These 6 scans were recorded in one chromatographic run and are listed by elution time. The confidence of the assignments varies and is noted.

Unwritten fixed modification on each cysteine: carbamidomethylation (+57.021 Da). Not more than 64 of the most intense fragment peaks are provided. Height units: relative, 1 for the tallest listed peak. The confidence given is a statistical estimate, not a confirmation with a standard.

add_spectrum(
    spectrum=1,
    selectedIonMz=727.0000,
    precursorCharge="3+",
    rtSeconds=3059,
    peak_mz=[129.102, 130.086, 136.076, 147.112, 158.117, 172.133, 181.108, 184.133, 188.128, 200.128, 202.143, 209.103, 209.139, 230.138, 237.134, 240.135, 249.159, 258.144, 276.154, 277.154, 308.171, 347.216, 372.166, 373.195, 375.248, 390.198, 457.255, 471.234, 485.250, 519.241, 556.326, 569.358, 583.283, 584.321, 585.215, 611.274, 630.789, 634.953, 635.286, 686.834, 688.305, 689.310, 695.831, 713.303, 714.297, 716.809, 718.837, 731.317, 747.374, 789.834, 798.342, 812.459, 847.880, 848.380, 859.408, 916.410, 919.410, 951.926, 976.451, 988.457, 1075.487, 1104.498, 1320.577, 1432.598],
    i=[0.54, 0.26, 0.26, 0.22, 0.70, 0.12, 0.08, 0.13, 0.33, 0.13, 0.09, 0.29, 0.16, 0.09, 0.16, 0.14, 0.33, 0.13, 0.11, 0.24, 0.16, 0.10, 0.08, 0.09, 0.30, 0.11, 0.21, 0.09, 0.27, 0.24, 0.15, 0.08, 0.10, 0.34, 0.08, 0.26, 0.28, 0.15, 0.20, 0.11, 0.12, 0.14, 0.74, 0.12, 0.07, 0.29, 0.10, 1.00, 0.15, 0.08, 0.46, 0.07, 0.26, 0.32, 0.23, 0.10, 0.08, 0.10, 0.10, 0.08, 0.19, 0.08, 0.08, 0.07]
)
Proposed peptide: LYAHVYGN(+0.98)GQSEKPDENEK
Probability: 99%
Other contenders: nothing close
Modifications: deamidation on N8; Matched intensity: 73%; Backbone bonds with an ion: 17 of 18
Peak assignments: 147.112 -> y1 | 276.154 -> y2 | 390.198 -> y3 | 519.241 -> y4 | 731.317 -> y6 | 859.408 -> y7 | 988.457 -> y8 | 1075.487 -> y9 | 630.789 -> y11^2 | 688.305 -> y12^2 | 1432.598 -> y13 | 716.809 -> y13^2 | 798.342 -> y14^2 | 847.880 -> y15^2 | 916.410 -> y16^2 | 611.274 -> y16^3 | 951.926 -> y17^2 | 634.953 -> y17^3 | 689.310 -> y18^3 | 277.154 -> b2 | 485.250 -> b4 | 584.321 -> b5 | 747.374 -> b6 | 976.451 -> b9 | 1104.498 -> b10 | 1320.577 -> b12 | 129.102 -> y1-H2O | 130.086 -> y1-NH3 | 258.144 -> y2-H2O | 713.303 -> y6-H2O | 714.297 -> y6-NH3 | 789.834 -> y14-NH3^2 | 249.159 -> a2 | 457.255 -> a4 | 556.326 -> a5 | 181.108 -> internal-AH-CO | 209.103 -> internal-AH | 209.139 -> internal-HV-CO | 237.134 -> internal-HV | 308.171 -> internal-AHV | 372.166 -> internal-YAH | 471.234 -> internal-YAHV | 585.215 -> internal-PDENE | 136.076 -> immonium Y | 635.286 -> y17^3 isotope | 848.380 -> y15^2 isotope

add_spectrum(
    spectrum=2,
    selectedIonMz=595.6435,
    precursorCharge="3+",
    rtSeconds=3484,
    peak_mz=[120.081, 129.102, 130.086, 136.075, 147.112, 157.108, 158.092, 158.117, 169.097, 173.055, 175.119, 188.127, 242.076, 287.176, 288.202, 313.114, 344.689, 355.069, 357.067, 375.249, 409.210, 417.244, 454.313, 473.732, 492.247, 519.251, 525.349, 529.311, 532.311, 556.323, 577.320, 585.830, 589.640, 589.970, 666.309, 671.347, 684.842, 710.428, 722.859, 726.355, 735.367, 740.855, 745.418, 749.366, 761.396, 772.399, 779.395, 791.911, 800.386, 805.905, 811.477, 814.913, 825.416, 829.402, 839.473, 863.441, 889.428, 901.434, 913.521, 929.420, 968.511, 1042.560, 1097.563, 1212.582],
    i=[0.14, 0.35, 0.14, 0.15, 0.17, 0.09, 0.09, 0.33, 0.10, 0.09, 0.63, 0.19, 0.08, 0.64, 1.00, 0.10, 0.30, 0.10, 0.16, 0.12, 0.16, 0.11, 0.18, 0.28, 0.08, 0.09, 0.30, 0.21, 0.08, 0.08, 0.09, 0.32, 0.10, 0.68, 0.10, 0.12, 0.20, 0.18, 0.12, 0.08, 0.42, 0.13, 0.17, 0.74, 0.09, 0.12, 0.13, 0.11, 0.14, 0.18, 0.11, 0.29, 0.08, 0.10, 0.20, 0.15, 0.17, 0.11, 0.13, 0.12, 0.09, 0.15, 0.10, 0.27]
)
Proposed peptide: RALLAANEEEDREIR
Probability: 99%
Other contenders: nothing close
Modifications: none; Matched intensity: 60%; Backbone bonds with an ion: 13 of 14
Peak assignments: 175.119 -> y1 | 288.202 -> y2 | 417.244 -> y3 | 287.176 -> y4^2 | 344.689 -> y5^2 | 409.210 -> y6^2 | 473.732 -> y7^2 | 666.309 -> y11^2 | 722.859 -> y12^2 | 779.395 -> y13^2 | 814.913 -> y14^2 | 454.313 -> b4 | 525.349 -> b5 | 710.428 -> b7 | 839.473 -> b8 | 968.511 -> b9 | 1097.563 -> b10 | 1212.582 -> b11 | 684.842 -> b12^2 | 749.366 -> b13^2 | 805.905 -> b14^2 | 157.108 -> y1-H2O | 158.092 -> y1-NH3 | 556.323 -> y4-NH3 | 671.347 -> y5-NH3 | 800.386 -> y6-NH3 | 740.855 -> b13-NH3^2 | 811.477 -> a8 | 589.640 -> p-H2O^3 | 589.970 -> p-NH3^3

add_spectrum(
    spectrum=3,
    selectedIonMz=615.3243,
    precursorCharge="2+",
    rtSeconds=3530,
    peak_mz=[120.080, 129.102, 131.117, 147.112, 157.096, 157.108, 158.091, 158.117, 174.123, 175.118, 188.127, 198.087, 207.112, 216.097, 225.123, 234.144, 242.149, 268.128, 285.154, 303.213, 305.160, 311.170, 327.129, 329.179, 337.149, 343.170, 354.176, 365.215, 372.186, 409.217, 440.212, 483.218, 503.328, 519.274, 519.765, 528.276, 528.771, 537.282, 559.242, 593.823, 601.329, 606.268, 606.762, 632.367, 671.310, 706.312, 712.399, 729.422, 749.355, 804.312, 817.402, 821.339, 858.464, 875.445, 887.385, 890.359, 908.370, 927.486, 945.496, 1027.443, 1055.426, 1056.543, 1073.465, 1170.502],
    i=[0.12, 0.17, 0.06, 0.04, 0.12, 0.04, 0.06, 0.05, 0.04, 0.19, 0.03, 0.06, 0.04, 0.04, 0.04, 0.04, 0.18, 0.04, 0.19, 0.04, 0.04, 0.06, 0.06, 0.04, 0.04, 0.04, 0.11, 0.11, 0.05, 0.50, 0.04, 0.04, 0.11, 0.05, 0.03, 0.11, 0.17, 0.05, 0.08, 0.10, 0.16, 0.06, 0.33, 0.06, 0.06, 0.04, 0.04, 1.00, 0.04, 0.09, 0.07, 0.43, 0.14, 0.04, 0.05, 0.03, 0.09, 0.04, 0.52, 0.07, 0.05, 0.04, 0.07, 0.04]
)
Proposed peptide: (+43.01)-LQSEPESIRK
Probability: 99%
Other contenders: nothing close
Modifications: carbamylation on the N-terminus; Matched intensity: 46%; Backbone bonds with an ion: 8 of 9
Peak assignments: 147.112 -> y1 | 303.213 -> y2 | 503.328 -> y4 | 632.367 -> y5 | 729.422 -> y6 | 365.215 -> y6^2 | 858.464 -> y7 | 945.496 -> y8 | 537.282 -> y9^2 | 157.096 -> b1 | 285.154 -> b2 | 372.186 -> b3 | 712.399 -> y6-NH3 | 927.486 -> y8-H2O | 528.276 -> y9-H2O^2 | 528.771 -> y9-NH3^2 | 268.128 -> b2-NH3 | 354.176 -> b3-H2O | 483.218 -> b4-H2O | 129.102 -> a1 | 198.087 -> internal-QS-H2O | 216.097 -> internal-QS

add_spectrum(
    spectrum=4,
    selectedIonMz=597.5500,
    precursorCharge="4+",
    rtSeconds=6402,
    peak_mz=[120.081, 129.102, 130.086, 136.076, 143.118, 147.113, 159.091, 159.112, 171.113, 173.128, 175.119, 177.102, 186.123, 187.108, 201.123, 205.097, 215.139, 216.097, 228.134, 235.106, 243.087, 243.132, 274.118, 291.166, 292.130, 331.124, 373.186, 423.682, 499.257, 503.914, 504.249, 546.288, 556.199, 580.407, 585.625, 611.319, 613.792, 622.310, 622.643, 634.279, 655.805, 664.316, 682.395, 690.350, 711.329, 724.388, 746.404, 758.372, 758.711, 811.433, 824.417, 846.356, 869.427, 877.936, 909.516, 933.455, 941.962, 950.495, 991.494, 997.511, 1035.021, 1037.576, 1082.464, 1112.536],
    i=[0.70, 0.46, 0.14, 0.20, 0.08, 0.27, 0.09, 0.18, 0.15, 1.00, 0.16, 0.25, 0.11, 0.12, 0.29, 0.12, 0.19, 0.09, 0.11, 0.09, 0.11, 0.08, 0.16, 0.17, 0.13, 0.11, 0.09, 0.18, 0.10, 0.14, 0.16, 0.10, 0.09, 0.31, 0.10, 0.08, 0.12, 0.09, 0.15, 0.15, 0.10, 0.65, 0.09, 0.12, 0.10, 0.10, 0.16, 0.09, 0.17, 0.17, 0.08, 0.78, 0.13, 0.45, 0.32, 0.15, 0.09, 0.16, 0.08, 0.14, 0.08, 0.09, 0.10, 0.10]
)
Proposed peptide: IGFSVQPDRLELGKPDNNDGSK isolated at M+1
Probability: 80%
Other contenders: IGFSVQ(+0.98)PDRLELGKPDNNDGSK (10%)
Either deamidation, or the instrument picked a heavier isotope.
Peak assignments, assuming the first: 147.113 -> y1 | 291.166 -> y3 | 634.279 -> y6 | 846.356 -> y8 | 423.682 -> y8^2 | 877.936 -> y16^2 | 585.625 -> y16^3 | 941.962 -> y17^2 | 991.494 -> y18^2 | 1035.021 -> y19^2 | 690.350 -> y19^3 | 758.372 -> y21^3 | 171.113 -> b2 | 129.102 -> y1-H2O | 130.086 -> y1-NH3 | 869.427 -> y16-NH3^2 | 933.455 -> y17-NH3^2 | 143.118 -> a2 | 274.118 -> internal-GFS-H2O | 292.130 -> internal-GFS | 556.199 -> internal-PDNND | 120.081 -> immonium F | 758.711 -> y21^3 isotope

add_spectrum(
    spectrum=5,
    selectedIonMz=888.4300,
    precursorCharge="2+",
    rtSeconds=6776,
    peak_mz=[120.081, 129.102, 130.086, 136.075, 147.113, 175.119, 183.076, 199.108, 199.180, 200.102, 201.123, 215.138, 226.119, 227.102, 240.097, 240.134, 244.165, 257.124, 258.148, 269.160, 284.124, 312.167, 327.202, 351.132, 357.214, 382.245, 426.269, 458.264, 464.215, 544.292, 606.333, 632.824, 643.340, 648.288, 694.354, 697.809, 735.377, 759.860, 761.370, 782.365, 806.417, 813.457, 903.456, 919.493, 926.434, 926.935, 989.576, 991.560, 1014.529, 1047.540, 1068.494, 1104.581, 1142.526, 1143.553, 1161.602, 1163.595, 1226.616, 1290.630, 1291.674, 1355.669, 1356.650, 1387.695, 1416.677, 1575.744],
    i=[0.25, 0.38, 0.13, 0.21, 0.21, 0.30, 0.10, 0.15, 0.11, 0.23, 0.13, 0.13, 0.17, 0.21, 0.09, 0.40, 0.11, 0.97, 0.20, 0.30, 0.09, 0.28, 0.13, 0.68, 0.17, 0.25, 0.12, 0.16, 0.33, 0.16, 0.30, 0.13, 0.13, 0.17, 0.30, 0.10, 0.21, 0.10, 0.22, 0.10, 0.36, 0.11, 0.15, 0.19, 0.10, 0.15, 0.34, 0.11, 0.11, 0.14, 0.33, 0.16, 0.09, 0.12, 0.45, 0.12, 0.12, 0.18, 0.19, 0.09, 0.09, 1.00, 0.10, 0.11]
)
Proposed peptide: AQGMPEGGGALAEGFQVR isolated at M+1
Probability: 90%
Other contenders: nothing close
Modifications: none; Matched intensity: 40%; Backbone bonds with an ion: 12 of 17
Peak assignments: 175.119 -> y1 | 606.333 -> y5 | 735.377 -> y6 | 806.417 -> y7 | 919.493 -> y8 | 1047.540 -> y10 | 1104.581 -> y11 | 1161.602 -> y12 | 1290.630 -> y13 | 1387.695 -> y14 | 694.354 -> y14^2 | 759.860 -> y15^2 | 1575.744 -> y16 | 200.102 -> b2 | 257.124 -> b3 | 183.076 -> b2-NH3 | 240.097 -> b3-NH3 | 284.124 -> internal-PEG | 120.081 -> immonium F

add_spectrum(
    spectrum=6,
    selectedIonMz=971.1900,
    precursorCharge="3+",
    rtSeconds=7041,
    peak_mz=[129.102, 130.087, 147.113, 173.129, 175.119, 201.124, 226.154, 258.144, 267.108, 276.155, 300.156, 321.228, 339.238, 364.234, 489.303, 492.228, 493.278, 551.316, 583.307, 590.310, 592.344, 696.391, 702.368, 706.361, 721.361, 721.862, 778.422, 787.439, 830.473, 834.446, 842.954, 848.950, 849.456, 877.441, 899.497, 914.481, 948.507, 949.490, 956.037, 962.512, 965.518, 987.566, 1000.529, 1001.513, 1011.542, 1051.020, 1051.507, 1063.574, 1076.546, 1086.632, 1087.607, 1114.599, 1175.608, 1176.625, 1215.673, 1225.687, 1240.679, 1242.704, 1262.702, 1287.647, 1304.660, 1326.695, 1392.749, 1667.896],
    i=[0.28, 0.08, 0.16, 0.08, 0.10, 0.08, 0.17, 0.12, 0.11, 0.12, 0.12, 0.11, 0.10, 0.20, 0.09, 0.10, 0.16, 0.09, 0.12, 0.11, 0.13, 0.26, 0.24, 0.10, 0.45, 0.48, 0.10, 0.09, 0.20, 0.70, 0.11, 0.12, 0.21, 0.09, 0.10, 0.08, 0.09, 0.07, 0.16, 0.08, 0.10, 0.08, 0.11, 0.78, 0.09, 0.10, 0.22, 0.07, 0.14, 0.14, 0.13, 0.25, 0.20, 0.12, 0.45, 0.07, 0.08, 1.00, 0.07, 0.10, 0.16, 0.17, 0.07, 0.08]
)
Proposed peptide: KPLPDHVSIVEPKDEILPTTPISEQ(+0.98)K
Probability: 99%
Other contenders: nothing close
Modifications: deamidation on Q25; Matched intensity: 49%; Backbone bonds with an ion: 15 of 25
Peak assignments: 147.113 -> y1 | 276.155 -> y2 | 492.228 -> y4 | 702.368 -> y6 | 1001.513 -> y9 | 1114.599 -> y10 | 848.950 -> y15^2 | 226.154 -> b2 | 339.238 -> b3 | 551.316 -> b5 | 787.439 -> b7 | 987.566 -> b9 | 1086.632 -> b10 | 1215.673 -> b11 | 778.422 -> b14^2 | 842.954 -> b15^2 | 899.497 -> b16^2 | 956.037 -> b17^2 | 129.102 -> y1-H2O | 130.087 -> y1-NH3 | 258.144 -> y2-H2O | 321.228 -> b3-H2O | 834.446 -> b15-NH3^2 | 965.518 -> p-NH3^3 | 300.156 -> internal-PTT | 583.307 -> internal-PKDEI | 696.391 -> internal-PKDEIL | 849.456 -> y15^2 isotope

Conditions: The biological material was derived from Homo sapiens. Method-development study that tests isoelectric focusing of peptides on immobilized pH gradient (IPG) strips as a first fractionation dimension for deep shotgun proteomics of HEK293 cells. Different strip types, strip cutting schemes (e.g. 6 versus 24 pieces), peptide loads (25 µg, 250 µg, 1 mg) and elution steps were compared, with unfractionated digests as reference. Experimental condition: run type: fraction series; strain: HEK293; material: cells; dose: 250 µg peptide; fraction: 03. The digestion used trypsin. MS2 fragmentation method: HCD.